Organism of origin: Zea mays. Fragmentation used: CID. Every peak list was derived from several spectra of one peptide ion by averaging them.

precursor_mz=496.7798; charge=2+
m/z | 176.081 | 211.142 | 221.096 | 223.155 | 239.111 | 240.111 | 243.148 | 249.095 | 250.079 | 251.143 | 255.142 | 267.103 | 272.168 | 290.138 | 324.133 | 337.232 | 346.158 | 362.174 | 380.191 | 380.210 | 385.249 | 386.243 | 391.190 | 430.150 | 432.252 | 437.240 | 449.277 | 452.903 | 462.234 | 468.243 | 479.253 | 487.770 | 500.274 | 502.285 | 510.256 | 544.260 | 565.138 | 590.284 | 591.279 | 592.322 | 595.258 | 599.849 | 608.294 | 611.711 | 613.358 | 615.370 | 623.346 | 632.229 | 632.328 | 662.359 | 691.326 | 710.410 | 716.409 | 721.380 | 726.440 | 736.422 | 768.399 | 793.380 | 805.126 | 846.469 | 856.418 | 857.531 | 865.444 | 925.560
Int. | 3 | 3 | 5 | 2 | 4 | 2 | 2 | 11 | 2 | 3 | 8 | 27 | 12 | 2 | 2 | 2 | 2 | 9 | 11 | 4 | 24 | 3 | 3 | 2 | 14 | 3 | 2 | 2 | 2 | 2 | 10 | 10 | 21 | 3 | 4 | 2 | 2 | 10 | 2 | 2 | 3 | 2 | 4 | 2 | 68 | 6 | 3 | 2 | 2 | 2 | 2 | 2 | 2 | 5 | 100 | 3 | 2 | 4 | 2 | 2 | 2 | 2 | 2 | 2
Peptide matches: {"EHLIDIPR": 0.99}
Modifications: none
Molecular formula: C44H73N13O13
Calculated monoisotopic mass: 991.5451 Da
Backbone bonds with an ion: 6 of 7
Order not shown by the fragments: P7-R8
Ions assigned: IP internal at 211.142, HL-CO internal at 223.155, a(2)+ at 239.111, b(2)-H2O+ at 249.095, HL internal at 251.143, y(2)-NH3+ at 255.142, b(2)+ at 267.103, y(2)+ at 272.168, b(3)-H2O+ at 362.174, b(3)+ at 380.191, y(3)+ at 385.249, y(7)++ at 432.252, HLID internal at 479.253, precursor-H2O++ at 487.770, y(4)+ at 500.274, b(5)-H2O+ at 590.284, b(5)-H2O+ 13C at 591.279, b(5)+ at 608.294, y(5)+ at 613.358, b(6)+ at 721.380, y(6)+ at 726.440, y(7)-NH3+ at 846.469